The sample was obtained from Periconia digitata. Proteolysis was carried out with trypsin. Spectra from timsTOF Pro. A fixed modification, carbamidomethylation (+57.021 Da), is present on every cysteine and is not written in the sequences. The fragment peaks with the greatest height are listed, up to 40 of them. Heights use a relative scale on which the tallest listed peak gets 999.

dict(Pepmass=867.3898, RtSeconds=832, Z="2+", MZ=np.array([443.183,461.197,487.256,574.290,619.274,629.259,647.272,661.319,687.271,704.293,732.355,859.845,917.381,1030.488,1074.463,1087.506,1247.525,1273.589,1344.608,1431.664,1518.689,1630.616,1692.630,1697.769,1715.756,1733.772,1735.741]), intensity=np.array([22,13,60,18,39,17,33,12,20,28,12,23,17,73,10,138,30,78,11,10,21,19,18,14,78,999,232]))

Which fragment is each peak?
487.256 is y5; 574.290 is y6 +S; 661.319 is y7 +S; 732.355 is y8 +A; 1030.488 is y11 +PSN; 1087.506 is y12 +G; 1273.589 is y13 +W; 1344.608 is y14 +A; 1431.664 is y15 +S; 1518.689 is y16 +S; 461.197 is b5; 647.272 is b6 +W; 704.293 is b7 +G; 1247.525 is b13; 443.183 is b5-H2O; 629.259 is b6-H2O; 687.271 is b7-NH3; 1733.772 is precursor

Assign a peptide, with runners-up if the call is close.
NTSSAWGPSNASSPGTGR
Reliability: 99%

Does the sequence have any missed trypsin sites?
No missed cleavages.

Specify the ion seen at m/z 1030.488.
m/z 1030.488 = y11; the last 11 residues (PSNASSPGTGR), charge 1+.

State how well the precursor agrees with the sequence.
Calculation gives m/z 867.3955, hence an error of -6.6 ppm.

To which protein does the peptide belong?
Uncharacterized protein (PDIGIT_LOCUS13086, A0A9W4XYL3), residues 800 to 817.